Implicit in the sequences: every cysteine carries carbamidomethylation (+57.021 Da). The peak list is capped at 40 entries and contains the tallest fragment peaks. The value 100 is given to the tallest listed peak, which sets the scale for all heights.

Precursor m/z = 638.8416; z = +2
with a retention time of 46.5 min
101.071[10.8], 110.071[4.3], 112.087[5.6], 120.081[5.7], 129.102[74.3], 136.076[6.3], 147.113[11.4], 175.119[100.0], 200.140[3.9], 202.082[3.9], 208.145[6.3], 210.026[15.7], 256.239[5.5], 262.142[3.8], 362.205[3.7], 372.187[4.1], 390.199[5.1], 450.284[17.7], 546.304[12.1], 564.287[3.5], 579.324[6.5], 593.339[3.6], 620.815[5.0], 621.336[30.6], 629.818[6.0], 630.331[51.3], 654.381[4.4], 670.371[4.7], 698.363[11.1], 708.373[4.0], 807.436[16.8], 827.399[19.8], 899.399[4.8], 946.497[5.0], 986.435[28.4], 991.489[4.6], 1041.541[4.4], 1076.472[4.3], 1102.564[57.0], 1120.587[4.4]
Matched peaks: 101.071 -> immonium Q, 112.087 -> immonium R-NH3, 120.081 -> immonium F, 175.119 -> y1, 450.284 -> y3, 546.304 -> y8^2, 579.324 -> y4, 630.331 -> precursor-NH3^2, 698.363 -> b6, 708.373 -> y5, 807.436 -> y6, 827.399 -> b7, 946.497 -> y7-NH3, 1102.564 -> b9
Rank 1: ANQRVEEFKR [99%]
Cleavages seen: 6 of 9
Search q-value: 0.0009
Protein match: Tropomyosin-2 (Tm2, P09491)
Protein's organism: Drosophila melanogaster
Order taken from the database: A1-N2, Q3-R4, F8-K9

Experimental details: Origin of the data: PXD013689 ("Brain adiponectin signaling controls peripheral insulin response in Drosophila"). This one is from Drosophila melanogaster. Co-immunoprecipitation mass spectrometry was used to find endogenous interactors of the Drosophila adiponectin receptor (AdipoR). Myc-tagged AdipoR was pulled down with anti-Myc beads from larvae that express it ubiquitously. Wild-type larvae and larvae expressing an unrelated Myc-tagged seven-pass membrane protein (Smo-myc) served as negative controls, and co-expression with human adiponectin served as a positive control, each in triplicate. Sample conditions: material: whole larvae lysate; extract: anti-Myc immunoprecipitation. Peptides were produced with trypsin as the protease. Data acquired on Q Exactive.